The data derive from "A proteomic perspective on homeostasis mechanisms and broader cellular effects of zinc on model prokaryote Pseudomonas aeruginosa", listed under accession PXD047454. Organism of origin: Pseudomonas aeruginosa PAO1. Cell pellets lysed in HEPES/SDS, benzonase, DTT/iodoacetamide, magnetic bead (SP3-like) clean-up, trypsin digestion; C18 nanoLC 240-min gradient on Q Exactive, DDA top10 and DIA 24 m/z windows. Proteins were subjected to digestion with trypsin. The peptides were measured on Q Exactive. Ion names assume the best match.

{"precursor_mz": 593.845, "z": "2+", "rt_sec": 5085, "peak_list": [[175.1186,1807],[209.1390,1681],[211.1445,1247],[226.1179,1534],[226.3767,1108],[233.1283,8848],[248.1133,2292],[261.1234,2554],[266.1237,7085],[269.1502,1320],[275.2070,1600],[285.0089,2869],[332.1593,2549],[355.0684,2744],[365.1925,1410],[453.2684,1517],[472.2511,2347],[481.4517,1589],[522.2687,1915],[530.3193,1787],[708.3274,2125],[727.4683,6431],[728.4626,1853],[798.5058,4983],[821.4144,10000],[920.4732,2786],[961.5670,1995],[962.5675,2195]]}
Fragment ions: y2 (275.2070), y6 (727.4683), y7 (798.5058), y8 (961.5670), b3 (226.1179), internal APY (332.1593), internal PLLE (453.2684), y8 M+1 (962.5675)
Call: GAPYAPLLEKK
Est. probability: 90%
PTMs: none; Monoisotopic mass: 1185.6758 Da; Matched intensity: 28%; Source protein: Large ribosomal subunit protein uL2 (rplB, Q9HWD8); Protein positions: 27-37; Species: Pseudomonas aeruginosa; Precursor neutral mass: 1185.675 Da; Order not fixed by the main ion series: G1-P3, P6-E9
Looks chimeric with: GAHVLADFAER [z=2] - y1 (175.1186), b3 (266.1237), b4 (365.1925), y4 (522.2687), y6 (708.3274), y7 (821.4144)